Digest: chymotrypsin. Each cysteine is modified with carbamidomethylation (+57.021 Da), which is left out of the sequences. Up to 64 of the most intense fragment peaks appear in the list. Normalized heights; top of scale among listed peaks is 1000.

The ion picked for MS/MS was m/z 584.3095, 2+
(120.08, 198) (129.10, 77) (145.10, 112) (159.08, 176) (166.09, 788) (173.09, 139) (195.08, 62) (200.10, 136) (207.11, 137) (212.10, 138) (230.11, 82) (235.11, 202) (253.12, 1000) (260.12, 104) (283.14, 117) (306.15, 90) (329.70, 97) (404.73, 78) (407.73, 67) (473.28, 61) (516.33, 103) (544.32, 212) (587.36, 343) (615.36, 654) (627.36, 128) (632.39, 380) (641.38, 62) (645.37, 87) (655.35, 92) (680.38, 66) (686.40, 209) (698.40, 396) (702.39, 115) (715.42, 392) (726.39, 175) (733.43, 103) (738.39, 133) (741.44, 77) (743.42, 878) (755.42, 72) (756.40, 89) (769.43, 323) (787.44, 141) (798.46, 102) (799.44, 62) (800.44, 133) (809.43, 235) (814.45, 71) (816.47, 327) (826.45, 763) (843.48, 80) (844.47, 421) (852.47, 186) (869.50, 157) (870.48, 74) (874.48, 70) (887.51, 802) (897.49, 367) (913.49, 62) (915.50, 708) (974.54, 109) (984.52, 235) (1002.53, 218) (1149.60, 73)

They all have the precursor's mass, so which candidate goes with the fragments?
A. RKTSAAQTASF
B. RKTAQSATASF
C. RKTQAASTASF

Option: A; peptide: RKTSAAQTASF. Matched b and y ions stand at 9 for A, 6 for B and 6 for C.

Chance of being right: 0.99
Fragment assignments: 120.08 = immonium F; 145.10 = internal TA-CO; 159.08 = internal SA; 166.09 = y1; 173.09 = internal TA; 200.10 = internal AQ; 212.10 = internal QT-H2O; 230.11 = internal QT; 235.11 = y2-H2O; 253.12 = y2; 260.12 = internal TSA; 306.15 = y3-H2O; 473.28 = b4; 516.33 = a5; 544.32 = b5; 587.36 = a6; 615.36 = b6; 715.42 = a7; 726.39 = b7-NH3; 743.42 = b7; 816.47 = a8; 826.45 = b8-H2O; 844.47 = b8; 887.51 = a9; 897.49 = b9-H2O; 915.50 = b9; 974.54 = a10; 984.52 = b10-H2O; 1002.53 = b10